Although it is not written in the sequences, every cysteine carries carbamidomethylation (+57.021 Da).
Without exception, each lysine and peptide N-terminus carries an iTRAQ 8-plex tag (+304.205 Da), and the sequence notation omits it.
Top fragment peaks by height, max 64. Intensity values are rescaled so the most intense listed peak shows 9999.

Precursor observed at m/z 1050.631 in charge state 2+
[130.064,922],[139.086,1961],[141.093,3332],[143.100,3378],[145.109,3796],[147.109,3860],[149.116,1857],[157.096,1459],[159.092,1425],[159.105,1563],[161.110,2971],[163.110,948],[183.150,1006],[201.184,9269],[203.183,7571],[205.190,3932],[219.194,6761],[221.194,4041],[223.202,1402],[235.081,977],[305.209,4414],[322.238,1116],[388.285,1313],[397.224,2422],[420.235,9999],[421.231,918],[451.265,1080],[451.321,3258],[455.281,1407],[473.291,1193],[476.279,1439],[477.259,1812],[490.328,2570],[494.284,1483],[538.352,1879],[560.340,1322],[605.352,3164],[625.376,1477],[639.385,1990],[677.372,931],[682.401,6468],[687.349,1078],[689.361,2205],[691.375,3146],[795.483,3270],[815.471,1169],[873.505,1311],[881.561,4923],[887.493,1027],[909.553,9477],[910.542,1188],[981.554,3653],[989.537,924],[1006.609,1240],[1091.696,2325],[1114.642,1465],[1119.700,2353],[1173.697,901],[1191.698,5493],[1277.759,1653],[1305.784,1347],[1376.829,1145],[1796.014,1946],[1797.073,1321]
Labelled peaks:
420.235	b1
909.553	b3
682.401	y4
1191.698	y8
881.561	a3
305.209	tag ion
981.554	y6
795.483	y5
451.321	y1
397.224	int(PIW)
1119.700	b5
1091.696	a5
538.352	y2
477.259	b2
625.376	y3
159.092	Imm-W
1305.784	b6
1006.609	b4
1173.697	y8-H2O
Proposed peptide: DGKPIWLGSSK (0.99)
PTMs: only the fixed ones; Formula: C75[13C]21H158N23[15N]3O25; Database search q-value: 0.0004; Protein match: Large ribosomal subunit protein eL24-related N-terminal domain-containing protein (PHATRDRAFT_19152, B7FUP5); Protein positions: 27-37; Species: Phaeodactylum tricornutum; Observed mass: 2099.247 Da

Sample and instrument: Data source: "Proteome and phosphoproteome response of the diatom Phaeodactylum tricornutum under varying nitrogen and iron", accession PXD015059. The sample was obtained from Phaeodactylum tricornutum. Proteins were proteolysed with trypsin. Run on LTQ Orbitrap Velos.